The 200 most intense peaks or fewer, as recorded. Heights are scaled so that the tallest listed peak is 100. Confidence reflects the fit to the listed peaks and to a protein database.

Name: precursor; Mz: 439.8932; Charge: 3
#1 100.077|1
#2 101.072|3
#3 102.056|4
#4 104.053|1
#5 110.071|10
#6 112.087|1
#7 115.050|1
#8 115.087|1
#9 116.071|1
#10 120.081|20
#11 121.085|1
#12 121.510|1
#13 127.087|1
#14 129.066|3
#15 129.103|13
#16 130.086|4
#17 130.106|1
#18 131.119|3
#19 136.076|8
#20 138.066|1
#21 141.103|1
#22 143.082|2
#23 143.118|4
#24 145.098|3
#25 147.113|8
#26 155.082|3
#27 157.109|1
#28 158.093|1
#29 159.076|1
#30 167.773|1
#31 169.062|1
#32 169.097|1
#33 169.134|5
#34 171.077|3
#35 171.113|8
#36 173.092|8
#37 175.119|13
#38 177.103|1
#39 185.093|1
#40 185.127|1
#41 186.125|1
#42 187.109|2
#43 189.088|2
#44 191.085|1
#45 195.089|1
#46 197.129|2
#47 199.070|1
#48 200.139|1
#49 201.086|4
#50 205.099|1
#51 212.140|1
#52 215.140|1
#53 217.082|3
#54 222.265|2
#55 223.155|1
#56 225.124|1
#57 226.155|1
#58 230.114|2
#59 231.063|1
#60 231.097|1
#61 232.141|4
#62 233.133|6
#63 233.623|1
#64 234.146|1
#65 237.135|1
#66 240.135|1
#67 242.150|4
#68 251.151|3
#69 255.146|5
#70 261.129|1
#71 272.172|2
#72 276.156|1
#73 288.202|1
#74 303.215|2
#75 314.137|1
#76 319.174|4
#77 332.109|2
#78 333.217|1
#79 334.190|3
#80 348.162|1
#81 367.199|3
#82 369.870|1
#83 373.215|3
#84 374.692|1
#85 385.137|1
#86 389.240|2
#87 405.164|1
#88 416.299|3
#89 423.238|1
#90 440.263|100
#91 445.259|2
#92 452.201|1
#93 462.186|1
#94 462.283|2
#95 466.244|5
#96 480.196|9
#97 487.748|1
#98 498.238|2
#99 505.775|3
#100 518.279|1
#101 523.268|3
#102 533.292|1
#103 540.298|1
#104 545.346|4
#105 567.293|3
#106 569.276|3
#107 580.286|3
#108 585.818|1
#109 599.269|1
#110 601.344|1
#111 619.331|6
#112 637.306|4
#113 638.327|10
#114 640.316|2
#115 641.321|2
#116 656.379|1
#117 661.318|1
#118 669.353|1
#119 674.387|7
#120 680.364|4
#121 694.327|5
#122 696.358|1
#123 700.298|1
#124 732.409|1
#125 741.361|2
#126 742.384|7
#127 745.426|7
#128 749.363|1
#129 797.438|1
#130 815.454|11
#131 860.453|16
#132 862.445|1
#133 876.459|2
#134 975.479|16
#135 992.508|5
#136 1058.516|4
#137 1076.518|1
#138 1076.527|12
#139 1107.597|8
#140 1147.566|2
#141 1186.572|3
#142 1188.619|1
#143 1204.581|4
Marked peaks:
m/z 175.12: y1
m/z 303.22: y2
m/z 416.30: y3
m/z 545.35: y4
m/z 674.39: y5
m/z 745.43: y6
m/z 373.22: y6++
m/z 860.45: y7
m/z 975.48: y8
m/z 1076.52: y9
m/z 1147.57: y10
m/z 1204.58: y11
m/z 171.11: b2
m/z 242.15: b3
m/z 157.11: y1-H2O
m/z 158.09: y1-NH3
m/z 200.14: y3-NH3++
m/z 656.38: y5-H2O
m/z 1058.52: y9-H2O
m/z 1186.57: y11-H2O
m/z 143.12: a2
m/z 230.11: int GAT
m/z 332.11: int TDD
m/z 102.06: imm(E)
m/z 112.09: imm(R-NH3)
Putative peptide: LGATDDAEELKR, probability 99%
PTMs: none | Elemental formula: C54H92N16O22 | Calculated monoisotopic mass: 1316.6572 Da | Mass error: +0.4 ppm | Share of listed intensity explained: 22% | Bonds covered: 11 of 11 | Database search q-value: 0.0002 | Organism: Sordaria macrospora | Residues the ladder does not order: none

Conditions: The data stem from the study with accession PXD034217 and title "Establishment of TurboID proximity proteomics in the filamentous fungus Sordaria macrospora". The specimen is from Sordaria macrospora. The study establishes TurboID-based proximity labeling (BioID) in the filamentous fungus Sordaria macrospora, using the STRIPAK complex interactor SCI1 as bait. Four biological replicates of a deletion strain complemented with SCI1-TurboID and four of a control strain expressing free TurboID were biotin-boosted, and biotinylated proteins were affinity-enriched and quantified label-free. The sample: material: mycelium; medium: Sordaria Westergaard's medium with 50 nM biotin and 40 mg/L arginine; time: 4 days growth; treatment: biotin boost 10 µM, 30 min; extract: biotin affinity purification (Strep-Tactin). The peptides come from proteins digested with trypsin. For these measurements the instrument was Q Exactive HF. The peak lists were processed by MaxQuant, which moves fragments of known charge to their 1+ m/z.